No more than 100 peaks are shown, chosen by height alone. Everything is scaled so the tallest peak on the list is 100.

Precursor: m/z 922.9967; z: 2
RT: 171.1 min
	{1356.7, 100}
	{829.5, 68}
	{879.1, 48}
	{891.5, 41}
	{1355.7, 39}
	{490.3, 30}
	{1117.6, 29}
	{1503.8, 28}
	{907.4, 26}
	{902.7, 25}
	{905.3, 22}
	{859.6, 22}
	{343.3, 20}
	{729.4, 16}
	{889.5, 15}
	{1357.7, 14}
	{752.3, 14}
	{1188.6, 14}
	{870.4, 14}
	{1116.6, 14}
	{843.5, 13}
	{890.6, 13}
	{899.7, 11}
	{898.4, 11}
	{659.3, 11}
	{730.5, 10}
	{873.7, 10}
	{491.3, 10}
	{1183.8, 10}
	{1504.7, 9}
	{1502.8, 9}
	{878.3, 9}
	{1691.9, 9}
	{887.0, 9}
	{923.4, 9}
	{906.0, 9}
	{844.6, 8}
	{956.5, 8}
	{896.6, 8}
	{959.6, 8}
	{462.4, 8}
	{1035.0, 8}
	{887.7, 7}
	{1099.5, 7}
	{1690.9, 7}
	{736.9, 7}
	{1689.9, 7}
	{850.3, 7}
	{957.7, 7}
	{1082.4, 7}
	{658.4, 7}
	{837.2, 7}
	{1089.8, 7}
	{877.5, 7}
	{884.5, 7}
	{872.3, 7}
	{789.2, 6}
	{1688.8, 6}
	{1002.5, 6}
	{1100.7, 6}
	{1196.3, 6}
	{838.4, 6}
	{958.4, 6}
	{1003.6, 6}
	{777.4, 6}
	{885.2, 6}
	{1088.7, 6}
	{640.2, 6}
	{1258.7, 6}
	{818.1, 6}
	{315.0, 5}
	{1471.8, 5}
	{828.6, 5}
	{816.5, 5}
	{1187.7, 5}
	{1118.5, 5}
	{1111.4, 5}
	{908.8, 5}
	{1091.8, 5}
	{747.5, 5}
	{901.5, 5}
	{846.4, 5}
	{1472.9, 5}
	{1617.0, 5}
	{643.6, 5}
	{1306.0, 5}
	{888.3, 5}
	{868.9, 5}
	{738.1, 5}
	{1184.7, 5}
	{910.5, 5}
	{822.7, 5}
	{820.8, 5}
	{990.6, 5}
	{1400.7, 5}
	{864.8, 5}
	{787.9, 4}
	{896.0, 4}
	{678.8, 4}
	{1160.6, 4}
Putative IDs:
  (+229.16)-LFPAANIC(+57.02)PQESLR: high
Molecular formula: C79[13C]4H134N21[15N]O23S
Calculated mass: 1843.9817 Da
Precursor mass error: -1.6 ppm
Share of listed intensity explained: 19%
Backbone bonds with an ion: 6 of 13
Protein's organism: Mus musculus
Neutral mass: 1843.979 Da
Explained peaks:
  343.3 b1
  462.4 a2
  490.3 b2
  491.3 b2 isotope
  658.4 b4
  729.4 y6 or b5
  843.5 b6
  844.6 b6 isotope
  889.5 y7
  956.5 b7
  1002.5 y8
  1088.7 a8
  1116.6 y9 or b8
  1187.7 y10
  1258.7 y11
  1355.7 y12
  1502.8 y13

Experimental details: Sample: Mus musculus. Whole eyes minus lens; reduction, alkylation, ethanol-chloroform precipitation, trypsin digestion, TMT11 labelling, pooled, high-pH reversed-phase fractionation into 12 fractions, SPS-MS3 on Orbitrap Fusion Lumos. The protease used was trypsin. MS2 spectra: CID, acquired on Orbitrap Fusion Lumos. Low-resolution MS/MS; allow 0.5 m/z on fragment masses.